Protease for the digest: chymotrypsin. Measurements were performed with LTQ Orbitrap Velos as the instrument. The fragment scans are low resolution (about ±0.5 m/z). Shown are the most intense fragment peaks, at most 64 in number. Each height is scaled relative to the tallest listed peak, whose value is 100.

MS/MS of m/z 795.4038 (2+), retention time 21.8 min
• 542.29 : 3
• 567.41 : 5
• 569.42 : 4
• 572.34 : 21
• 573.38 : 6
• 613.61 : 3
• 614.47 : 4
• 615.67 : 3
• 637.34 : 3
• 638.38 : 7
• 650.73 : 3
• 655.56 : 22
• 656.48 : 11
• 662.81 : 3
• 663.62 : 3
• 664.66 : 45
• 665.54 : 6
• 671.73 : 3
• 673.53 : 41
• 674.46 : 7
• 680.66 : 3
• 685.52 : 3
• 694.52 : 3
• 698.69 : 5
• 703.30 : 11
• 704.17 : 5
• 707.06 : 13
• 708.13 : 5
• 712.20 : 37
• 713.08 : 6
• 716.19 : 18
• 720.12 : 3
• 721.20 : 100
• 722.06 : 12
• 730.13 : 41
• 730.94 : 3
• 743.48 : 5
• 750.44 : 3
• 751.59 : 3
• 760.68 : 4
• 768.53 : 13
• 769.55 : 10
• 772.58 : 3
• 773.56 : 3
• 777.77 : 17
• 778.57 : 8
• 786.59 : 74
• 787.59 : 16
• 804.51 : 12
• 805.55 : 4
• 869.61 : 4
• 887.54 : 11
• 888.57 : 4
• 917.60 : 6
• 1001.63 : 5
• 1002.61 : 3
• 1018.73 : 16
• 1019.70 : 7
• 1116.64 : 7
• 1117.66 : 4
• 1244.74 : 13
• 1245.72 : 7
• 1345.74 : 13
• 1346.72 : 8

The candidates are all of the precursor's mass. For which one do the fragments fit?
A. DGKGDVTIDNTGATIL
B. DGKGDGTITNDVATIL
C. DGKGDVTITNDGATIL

C (DGKGDVTITNDGATIL). Number of matched b and y ions: 11 for A, 5 for B and 13 for C.

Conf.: 0.99
Ion assignments: b7+ 673.53, b15++ 730.13, b7-H2O+ 655.56, b6+ 572.34, y10+ 1018.73, b13+ 1244.74, b14+ 1345.74, b8-H2O+ 768.53, y8+ 804.51, b9+ 887.54, y7+ 703.30, b14+ 13C 1346.72, b7+ 13C 674.46, b11+ 1116.64, b13+ 13C 1245.72, y10+ 13C 1019.70, y9+ 917.60, b6+ 13C 573.38, y7+ 13C 704.17, y8+ 13C 805.55, b9-H2O+ 869.61, b9+ 13C 888.57, y7-H2O+ 685.52